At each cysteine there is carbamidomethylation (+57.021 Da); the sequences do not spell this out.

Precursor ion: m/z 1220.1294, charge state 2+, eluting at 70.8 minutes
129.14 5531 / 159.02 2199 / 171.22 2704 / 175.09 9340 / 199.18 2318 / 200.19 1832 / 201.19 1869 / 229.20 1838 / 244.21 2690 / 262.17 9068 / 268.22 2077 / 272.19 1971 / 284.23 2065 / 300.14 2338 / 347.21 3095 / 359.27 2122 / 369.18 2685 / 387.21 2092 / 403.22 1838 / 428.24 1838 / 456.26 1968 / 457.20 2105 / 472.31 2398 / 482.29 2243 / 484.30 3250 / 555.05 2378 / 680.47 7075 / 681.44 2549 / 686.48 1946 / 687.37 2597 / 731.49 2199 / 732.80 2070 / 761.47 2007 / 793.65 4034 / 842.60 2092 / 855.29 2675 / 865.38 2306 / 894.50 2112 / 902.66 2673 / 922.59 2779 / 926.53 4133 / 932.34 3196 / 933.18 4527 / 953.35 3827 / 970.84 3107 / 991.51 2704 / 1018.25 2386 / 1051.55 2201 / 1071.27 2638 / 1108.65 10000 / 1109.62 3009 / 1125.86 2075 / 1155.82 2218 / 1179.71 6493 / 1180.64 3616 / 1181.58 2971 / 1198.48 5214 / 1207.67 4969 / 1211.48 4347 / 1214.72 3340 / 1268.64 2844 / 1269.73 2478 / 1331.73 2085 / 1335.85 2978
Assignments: {"y1 +R": 175.09, "y3 +TA": 347.21, "y4 +H": 484.30, "y6 +PV": 680.47, "y7 +L": 793.65, "y8 +E": 922.59, "y9 +E": 1051.55, "y10 +G": 1108.65, "y11 +V": 1207.67, "y12 +K": 1335.85, "y17 2+": 970.84, "b2 +TP": 199.18, "b3 +T": 300.14, "b4 +S": 387.21, "b7 +LNF": 761.47, "b9 +DD": 991.51, "b12 +LKV": 1331.73, "y2-NH3": 229.20, "y18-H2O 2+": 1018.25, "b4-H2O": 369.18, "b5-H2O": 482.29, "b11-H2O": 1214.72, "a2": 171.22, "a3": 272.19, "a4": 359.27, "a5": 472.31, "prec-H2O 2+": 1211.48, "y6 13C": 681.44, "y10 13C": 1109.62}
First choice: TPTSLNFDDLKVGEELPVHTAR, probability 0.99
Modifications: none
Intensity explained: 48%
Source protein: MaoC-like dehydratase (MSMEI_6572, I7FVN2)
Protein positions: 202-223
Organism: Mycolicibacterium smegmatis
Precursor neutral mass: 2438.244 Da
Residues the ladder does not order: T1-P2, N6-F7, P17-V18, T20-A21

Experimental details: The sample is from Mycolicibacterium smegmatis. Conditions of this sample: material: whole cells; medium: Middlebrook 7H9; time: mid-exponential phase (OD600 0.8); genotype: wild type. Proteolytic enzyme: trypsin. Mass spectrometer: Orbitrap Fusion. Fragment m/z values are accurate only to about 0.5.